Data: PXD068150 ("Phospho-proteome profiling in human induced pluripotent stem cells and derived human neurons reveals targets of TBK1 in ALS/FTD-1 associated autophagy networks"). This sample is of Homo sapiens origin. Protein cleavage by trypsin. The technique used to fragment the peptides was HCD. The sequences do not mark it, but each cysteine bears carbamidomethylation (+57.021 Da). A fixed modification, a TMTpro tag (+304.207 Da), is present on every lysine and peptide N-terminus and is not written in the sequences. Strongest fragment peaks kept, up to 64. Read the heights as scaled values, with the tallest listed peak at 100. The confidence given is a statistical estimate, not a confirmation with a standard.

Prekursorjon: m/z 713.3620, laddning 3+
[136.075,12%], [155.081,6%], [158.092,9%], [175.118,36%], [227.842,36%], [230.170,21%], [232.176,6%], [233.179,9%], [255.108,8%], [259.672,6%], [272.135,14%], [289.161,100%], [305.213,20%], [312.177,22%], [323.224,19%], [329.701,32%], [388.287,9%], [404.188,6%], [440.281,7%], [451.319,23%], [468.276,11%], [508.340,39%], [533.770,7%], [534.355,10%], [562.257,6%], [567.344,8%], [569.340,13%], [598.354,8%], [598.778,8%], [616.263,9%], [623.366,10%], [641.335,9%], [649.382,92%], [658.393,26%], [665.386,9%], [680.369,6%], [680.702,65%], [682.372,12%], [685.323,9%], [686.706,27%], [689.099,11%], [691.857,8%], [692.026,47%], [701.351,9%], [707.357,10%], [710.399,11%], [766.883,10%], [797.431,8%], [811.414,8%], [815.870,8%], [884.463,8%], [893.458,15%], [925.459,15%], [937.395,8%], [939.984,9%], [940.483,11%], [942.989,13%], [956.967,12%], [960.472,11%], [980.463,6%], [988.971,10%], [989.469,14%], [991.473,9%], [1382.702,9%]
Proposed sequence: GRAS[Phospho]PGGVSTSSSDGK
Estimated confidence: very high
Mods: phosphorylation on S4
Molecular formula: C72[13C]14H147N22[15N]4O34P
Precursor error: -0.9 ppm
From protein: Atrophin-1 (ATN1, P54259)
Residues: 31-46
Protein's organism: Homo sapiens
What each peak is: 259.672 is b2^2; 305.213 is cleaved tag; 329.701 is b4-H3PO4^2; 451.319 is y1; 508.340 is y2; 533.770 is b8^2; 623.366 is y3; 658.393 is b4-H3PO4; 680.702 is p-H3PO4^3; 691.857 is y12^2; 707.357 is p-H2O^3; 710.399 is y4; 766.883 is b14-H3PO4^2; 797.431 is y5; 815.870 is b14^2; 884.463 is y6; 1382.702 is y12